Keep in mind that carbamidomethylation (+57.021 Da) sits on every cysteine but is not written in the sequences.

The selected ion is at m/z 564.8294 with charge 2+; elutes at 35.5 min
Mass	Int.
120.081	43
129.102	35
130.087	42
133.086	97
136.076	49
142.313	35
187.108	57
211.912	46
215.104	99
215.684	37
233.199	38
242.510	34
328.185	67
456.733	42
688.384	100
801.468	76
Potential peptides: {"VDLIEDALLK": "90%"}
Mods: none | Calculated monoisotopic mass: 1127.6438 Da | Protein: Pyrimidine 5'-nucleotidase (H312_01972, A0A059F0I0) | Protein positions: 107-116 | Protein's organism: Anncaliia algerae | Neutral mass: 1127.644 Da
Fragment assignments: y_1-H2O 129.102; y_1-NH3 130.087; a_2 187.108; b_2 215.104; b_3 328.185; y_6 688.384; y_7 801.468

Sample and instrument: The biological material was derived from Anncaliia algerae. Sample conditions: material: purified polar tubes from germinated spores; extract: sequential extract: 2.5% SDS, then 2.5% SDS with 100 mM DTT. Proteolytic enzyme: trypsin. Fragment spectra were generated by HCD and measured on Q Exactive HF.